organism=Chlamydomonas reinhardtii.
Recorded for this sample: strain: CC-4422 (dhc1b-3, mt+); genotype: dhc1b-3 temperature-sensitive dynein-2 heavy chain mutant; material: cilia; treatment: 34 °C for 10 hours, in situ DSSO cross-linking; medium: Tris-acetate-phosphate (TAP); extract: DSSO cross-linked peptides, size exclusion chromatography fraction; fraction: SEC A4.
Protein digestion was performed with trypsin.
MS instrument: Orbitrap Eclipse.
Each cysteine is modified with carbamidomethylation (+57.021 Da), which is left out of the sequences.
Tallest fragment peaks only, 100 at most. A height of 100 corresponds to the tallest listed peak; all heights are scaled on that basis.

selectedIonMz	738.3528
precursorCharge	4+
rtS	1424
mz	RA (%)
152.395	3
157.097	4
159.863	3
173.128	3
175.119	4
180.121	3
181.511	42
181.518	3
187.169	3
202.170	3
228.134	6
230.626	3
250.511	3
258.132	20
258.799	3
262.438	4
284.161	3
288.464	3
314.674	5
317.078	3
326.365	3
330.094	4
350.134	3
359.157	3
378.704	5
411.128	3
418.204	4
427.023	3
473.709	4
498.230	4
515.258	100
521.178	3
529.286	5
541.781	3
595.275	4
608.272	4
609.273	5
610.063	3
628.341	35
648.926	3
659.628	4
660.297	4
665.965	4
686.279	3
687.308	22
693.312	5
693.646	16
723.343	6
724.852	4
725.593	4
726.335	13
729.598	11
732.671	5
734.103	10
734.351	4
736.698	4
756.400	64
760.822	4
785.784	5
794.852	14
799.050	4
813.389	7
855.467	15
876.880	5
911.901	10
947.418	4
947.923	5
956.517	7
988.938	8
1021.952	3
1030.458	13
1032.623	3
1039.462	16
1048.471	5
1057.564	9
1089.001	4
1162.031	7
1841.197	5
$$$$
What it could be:
  VGSDGSAELKEDDGIDYAATTVQLPGGER, probability 0.90
Modifications: none | Elemental formula: C123H196N34O50 | Intensity explained: 58% | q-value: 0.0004 | Measured neutral mass: 2949.382 Da | Residues the ladder does not order: V1-G2, S3-D4, G5-D16, Y17-A18, G26-E28
Peaks accounted for: 175.119 = y1+, 418.204 = y4+, 515.258 = y5+, 258.132 = y5++, 628.341 = y6+, 314.674 = y6++, 756.400 = y7+, 378.704 = y7++, 855.467 = y8+, 956.517 = y9+, 1057.564 = y10+, 529.286 = y10++, 157.097 = b2+, 359.157 = b4+, 794.852 = b16++, 911.901 = b18++, 947.418 = b19++, 1048.471 = b21++, 1162.031 = b23++, 498.230 = y5-NH3+, 988.938 = b20-H2O++, 1039.462 = b21-H2O++, 1089.001 = b22-H2O++, 734.103 = prec-NH3++++, 228.134 = internal VQ, 350.134 = internal DYA, 734.351 = prec-NH3++++ 13C, 947.923 = b19++ 13C